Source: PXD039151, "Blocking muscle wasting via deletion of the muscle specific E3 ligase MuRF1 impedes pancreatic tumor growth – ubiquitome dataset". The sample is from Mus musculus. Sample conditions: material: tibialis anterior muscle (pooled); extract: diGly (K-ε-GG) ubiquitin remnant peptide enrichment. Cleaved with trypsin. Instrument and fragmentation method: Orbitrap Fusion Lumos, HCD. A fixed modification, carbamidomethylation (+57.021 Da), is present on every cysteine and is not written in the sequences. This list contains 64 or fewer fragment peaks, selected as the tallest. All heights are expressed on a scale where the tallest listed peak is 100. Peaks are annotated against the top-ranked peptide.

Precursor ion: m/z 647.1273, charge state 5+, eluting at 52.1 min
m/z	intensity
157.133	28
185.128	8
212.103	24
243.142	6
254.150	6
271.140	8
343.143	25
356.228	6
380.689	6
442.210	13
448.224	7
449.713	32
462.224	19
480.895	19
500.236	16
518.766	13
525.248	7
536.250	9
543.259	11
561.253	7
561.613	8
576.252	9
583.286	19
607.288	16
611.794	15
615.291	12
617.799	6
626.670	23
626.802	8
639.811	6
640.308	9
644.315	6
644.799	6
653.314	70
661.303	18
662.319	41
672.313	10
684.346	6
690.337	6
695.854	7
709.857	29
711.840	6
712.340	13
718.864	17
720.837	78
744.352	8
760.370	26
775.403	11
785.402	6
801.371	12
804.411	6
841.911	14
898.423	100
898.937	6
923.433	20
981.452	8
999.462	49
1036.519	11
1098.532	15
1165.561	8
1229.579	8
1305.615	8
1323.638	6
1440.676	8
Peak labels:
898.423	y8
720.837	y13++
653.314	b12-H2O++
999.462	y9
662.319	b12++
449.713	y8++
709.857	b13-H2O++
157.133	a2
760.370	b7
343.143	internal PNM
212.103	internal PN
923.433	b8
480.895	y13+++
583.286	b10++
462.224	b8++
661.303	b6
718.864	b13++
607.288	y5
500.236	y9++
611.794	b11++
1098.532	y10
841.911	y14++
442.210	internal PNMV
518.766	b9++
615.291	y11++
801.371	y7
775.403	b14++
1036.519	b9
543.259	internal PNMVT
672.313	y12++
536.250	y4
640.308	internal PNMVTP
1440.676	y13
981.452	y9-H2O
744.352	y6
1229.579	y11
185.128	b2
1305.615	b12-H2O
561.613	y14+++
1165.561	b10
711.840	y13-H2O++
1323.638	b12
254.150	b3-H2O
380.689	b7++
356.228	internal LK[GG]
Shortlist:
* ALSDHHVYLEGTLLK[GG]PNMVTPGHACTQK (99%)
Formula: C140H223N41O43S2
Monoisotopic mass: 3230.5965 Da
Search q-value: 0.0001
Observed mass: 3230.600 Da